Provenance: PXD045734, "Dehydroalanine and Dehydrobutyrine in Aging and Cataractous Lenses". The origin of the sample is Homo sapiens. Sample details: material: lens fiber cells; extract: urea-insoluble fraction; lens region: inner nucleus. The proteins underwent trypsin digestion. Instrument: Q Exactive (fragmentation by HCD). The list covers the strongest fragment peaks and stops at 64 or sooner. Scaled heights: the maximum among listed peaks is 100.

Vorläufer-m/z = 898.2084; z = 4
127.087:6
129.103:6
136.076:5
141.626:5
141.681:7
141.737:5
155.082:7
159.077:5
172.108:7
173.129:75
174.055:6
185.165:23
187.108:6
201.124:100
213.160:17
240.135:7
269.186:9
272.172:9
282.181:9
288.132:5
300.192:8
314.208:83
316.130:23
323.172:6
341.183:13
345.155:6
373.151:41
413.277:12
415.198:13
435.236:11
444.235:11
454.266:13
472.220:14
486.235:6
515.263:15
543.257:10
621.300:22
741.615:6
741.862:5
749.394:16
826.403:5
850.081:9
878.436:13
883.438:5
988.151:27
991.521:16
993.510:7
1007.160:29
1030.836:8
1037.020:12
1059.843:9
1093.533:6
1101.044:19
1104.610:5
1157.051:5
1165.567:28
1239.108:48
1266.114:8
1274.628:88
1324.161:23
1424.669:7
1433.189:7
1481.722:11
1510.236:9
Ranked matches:
1) SIIVSAGPW[Dioxidation]VAFEQSNFRGEMFILEKGEYPR | good
Mods: dioxidation on W9
Formula: C164H245N41O48S
Calculated mass: 3588.7711 Da
Backbone bonds with an ion: 21 of 30
Species: Homo sapiens
What each peak is:
y2	272.172
y3	435.236
y5	621.300
y6	749.394
y7	878.436
y8	991.521
y9	1104.610
y16++	993.510
y17++	1037.020
y18++	1101.044
y19++	1165.567
y20++	1239.108
y20+++	826.403
y21++	1274.628
y21+++	850.081
y22++	1324.161
y23++	1433.189
y24++	1481.722
y24+++	988.151
y25++	1510.236
y25+++	1007.160
y26+++	1030.836
y27+++	1059.843
b2	201.124
b3	314.208
b4	413.277
y19-NH3++	1157.051
y21-NH3++	1266.114
y23-NH3++	1424.669
a2	173.129
int GP-CO	127.087
int GP	155.082
int SA	159.077
int IV-CO	185.165
int VS	187.108
int IV	213.160
int IVS-H2O	282.181
int IVS	300.192
int PW[Dioxidation]	316.130
int GPW[Dioxidation]	373.151
int PW[Dioxidation]V	415.198
int GPW[Dioxidation]V	472.220
int PW[Dioxidation]VA	486.235
Imm-Y	136.076